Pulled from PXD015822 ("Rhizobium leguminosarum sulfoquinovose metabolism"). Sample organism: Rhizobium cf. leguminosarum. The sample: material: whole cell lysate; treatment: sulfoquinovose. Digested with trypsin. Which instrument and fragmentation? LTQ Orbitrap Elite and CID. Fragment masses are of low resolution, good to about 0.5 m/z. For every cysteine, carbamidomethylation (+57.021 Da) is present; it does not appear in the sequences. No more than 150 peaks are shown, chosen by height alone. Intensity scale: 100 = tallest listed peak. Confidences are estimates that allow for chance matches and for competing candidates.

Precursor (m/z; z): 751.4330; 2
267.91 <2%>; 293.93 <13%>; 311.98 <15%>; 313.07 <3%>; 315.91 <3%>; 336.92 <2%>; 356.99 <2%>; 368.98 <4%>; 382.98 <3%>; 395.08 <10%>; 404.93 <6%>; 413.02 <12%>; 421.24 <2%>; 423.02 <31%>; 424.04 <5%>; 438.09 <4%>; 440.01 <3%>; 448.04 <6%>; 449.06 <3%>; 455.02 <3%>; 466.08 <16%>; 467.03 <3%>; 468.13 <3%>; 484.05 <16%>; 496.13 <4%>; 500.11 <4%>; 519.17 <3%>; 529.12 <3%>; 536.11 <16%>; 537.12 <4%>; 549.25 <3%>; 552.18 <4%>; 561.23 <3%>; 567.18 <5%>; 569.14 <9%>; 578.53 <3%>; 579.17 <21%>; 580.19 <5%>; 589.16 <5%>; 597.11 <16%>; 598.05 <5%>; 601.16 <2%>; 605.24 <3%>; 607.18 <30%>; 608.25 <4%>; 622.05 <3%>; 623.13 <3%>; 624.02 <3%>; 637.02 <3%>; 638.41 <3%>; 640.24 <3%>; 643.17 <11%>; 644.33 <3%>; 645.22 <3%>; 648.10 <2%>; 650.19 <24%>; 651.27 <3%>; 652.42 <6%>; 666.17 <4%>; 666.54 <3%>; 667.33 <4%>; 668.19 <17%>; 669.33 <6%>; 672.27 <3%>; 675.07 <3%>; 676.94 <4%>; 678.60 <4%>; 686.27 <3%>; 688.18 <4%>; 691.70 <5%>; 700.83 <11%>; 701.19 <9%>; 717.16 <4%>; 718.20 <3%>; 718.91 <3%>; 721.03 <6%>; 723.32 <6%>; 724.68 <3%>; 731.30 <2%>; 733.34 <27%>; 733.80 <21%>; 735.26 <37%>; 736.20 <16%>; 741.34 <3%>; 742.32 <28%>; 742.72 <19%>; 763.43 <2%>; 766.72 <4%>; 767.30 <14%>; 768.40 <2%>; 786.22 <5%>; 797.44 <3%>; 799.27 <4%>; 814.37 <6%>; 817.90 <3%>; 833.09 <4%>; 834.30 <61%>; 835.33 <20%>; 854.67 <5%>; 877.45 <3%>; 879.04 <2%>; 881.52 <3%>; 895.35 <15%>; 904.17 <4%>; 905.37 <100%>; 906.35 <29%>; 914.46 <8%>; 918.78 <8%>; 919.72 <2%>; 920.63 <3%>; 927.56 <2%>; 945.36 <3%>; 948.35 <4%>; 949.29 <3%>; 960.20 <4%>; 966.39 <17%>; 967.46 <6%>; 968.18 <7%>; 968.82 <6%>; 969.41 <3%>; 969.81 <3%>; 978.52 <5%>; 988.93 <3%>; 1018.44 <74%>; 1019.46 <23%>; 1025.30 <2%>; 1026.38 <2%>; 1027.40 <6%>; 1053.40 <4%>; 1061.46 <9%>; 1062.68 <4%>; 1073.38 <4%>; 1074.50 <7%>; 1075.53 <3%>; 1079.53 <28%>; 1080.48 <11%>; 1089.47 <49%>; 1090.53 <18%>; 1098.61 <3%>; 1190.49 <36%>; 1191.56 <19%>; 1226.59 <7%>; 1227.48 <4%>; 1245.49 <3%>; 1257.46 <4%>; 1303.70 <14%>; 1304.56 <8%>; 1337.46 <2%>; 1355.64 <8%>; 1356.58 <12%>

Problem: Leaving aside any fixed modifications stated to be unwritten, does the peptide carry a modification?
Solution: Negative.

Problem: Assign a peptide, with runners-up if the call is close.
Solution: TPLTALAVQALFEK [0.99]

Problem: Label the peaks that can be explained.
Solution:
| m/z | ion |
|---|---|
| 293.93 | b3-18 |
| 311.98 | b3 |
| 395.08 | b4-18 |
| 413.02 | b4 |
| 423.02 | y3 |
| 424.04 | y3 M+1 |
| 466.08 | b5-18 |
| 467.03 | b5-18 M+1 |
| 484.05 | b5 |
| 519.17 | y4-17 |
| 536.11 | y4 |
| 537.12 | y4 M+1 |
| 569.14 | a6 |
| 579.17 | b6-18 |
| 580.19 | b6-18 M+1 |
| 589.16 | y5-18 |
| 597.11 | b6 |
| 598.05 | b6 M+1 |
| 607.18 | y5 |
| 608.25 | y5 M+1 |
| 650.19 | b7-18 |
| 651.27 | b7-18 M+1 |
| 668.19 | b7 |
| 669.33 | b7 M+1 |
| 700.83 | y13^2 |
| 735.26 | y6 |
| 736.20 | y6 M+1 |
| 742.32 | precursor-18^2 |
| 767.30 | b8 |
| 768.40 | b8 M+1 |
| 834.30 | y7 |
| 835.33 | y7 M+1 |
| 877.45 | b9-18 |
| 895.35 | b9 |
| 905.37 | y8 |
| 906.35 | y8 M+1 |
| 948.35 | b10-18 |
| 966.39 | b10 |
| 967.46 | b10 M+1 |
| 1018.44 | y9 |
| 1019.46 | y9 M+1 |
| 1061.46 | b11-18 |
| 1079.53 | b11 |
| 1080.48 | b11 M+1 |
| 1089.47 | y10 |
| 1090.53 | y10 M+1 |
| 1190.49 | y11 |
| 1191.56 | y11 M+1 |
| 1226.59 | b12 |
| 1227.48 | b12 M+1 |
| 1303.70 | y12 |
| 1304.56 | y12 M+1 |
| 1355.64 | b13 |

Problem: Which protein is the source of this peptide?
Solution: aldehyde dehydrogenase (NAD(+)) (A4A59_17390, A0A154IJ82, Rhizobium leguminosarum), residues 188 to 201; number of other genes with the same peptide: 21.

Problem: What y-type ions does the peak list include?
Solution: y3, y4, y5, y6, y7, y8, y9, y10, y11, y12 and y13.

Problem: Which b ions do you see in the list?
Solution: b3, b4, b5, b6, b7, b8, b9, b10, b11, b12 and b13.